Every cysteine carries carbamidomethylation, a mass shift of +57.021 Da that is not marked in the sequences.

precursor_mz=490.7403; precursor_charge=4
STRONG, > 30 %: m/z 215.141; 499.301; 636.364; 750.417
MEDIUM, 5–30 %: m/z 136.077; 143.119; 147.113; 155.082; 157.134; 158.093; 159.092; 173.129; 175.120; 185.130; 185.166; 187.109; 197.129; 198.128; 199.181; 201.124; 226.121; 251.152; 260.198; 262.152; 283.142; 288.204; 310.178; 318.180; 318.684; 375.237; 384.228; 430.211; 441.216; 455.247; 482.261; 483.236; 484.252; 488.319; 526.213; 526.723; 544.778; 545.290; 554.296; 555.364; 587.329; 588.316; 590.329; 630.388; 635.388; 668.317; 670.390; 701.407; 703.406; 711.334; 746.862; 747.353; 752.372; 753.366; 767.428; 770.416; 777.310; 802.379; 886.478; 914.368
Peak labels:
| m/z | ion |
|---|---|
| 147.113 | y1 +K |
| 310.178 | y2 +Y |
| 777.310 | y5 +CCF |
| 914.368 | y6 +H |
| 526.213 | y7 2+ +H |
| 711.334 | y11 2+ |
| 215.141 | a2 |
| 136.077 | imm(Y) |
Peptide call: ELPQASGLLHHCCFYK - good
Modifications: only the fixed ones
Theoretical neutral mass: 1958.9131 Da
Error: +9.7 ppm
Share of listed intensity explained: 16%
Bonds covered: 6 of 15
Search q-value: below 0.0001
Protein match: Amine oxidase [copper-containing] 3 (AOC3, Q16853)
Organism: Homo sapiens

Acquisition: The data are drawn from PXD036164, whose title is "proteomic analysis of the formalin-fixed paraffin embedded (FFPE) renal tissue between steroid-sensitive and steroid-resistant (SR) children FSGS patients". Organism of origin: Homo sapiens. Cleavage enzyme: trypsin. Tandem mass spectra were obtained on Q Exactive HF by means of HCD fragmentation.